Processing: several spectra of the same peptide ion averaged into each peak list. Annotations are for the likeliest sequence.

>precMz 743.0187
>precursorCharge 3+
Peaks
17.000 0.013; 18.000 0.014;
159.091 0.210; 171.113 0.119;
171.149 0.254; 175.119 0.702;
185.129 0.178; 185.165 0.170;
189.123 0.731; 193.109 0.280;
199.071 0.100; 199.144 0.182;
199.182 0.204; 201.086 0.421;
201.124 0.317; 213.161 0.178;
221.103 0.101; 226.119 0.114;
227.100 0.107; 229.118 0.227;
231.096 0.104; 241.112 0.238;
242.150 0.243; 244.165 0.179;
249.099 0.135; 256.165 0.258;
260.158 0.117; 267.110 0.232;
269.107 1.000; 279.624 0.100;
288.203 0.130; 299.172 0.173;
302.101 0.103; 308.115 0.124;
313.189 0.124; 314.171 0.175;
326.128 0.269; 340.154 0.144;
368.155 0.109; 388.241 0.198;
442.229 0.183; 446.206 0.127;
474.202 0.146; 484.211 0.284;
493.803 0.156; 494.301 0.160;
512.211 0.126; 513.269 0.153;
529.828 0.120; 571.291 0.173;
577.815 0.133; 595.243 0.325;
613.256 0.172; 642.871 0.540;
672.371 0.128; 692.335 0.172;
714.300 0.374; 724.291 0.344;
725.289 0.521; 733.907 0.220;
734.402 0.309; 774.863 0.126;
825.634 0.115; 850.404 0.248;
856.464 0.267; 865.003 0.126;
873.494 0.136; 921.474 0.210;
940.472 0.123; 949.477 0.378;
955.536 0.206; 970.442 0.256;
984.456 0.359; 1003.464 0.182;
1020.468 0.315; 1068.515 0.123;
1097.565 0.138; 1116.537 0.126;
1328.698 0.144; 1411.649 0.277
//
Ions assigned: 189.123 -> y2 +GI, 260.158 -> y3 +A, 692.335 -> b6, 850.404 -> b8 +TG, 949.477 -> b9 +V, 1411.649 -> b13, 774.863 -> b14 2+ +H, 984.456 -> b18 2+, 171.113 -> y2-H2O, 242.150 -> y3-H2O, 299.172 -> y4-H2O, 474.202 -> b4-H2O, 921.474 -> a9
First choice: GDRYLSTGVFGEEHFSQGAGI, good, 90%
PTMs: none; Bond coverage: 7 of 20; Protein match: Cysteine synthase B (cysM, P16703)

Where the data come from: Sampled organism(s): Escherichia coli. Fragmentation mode: HCD.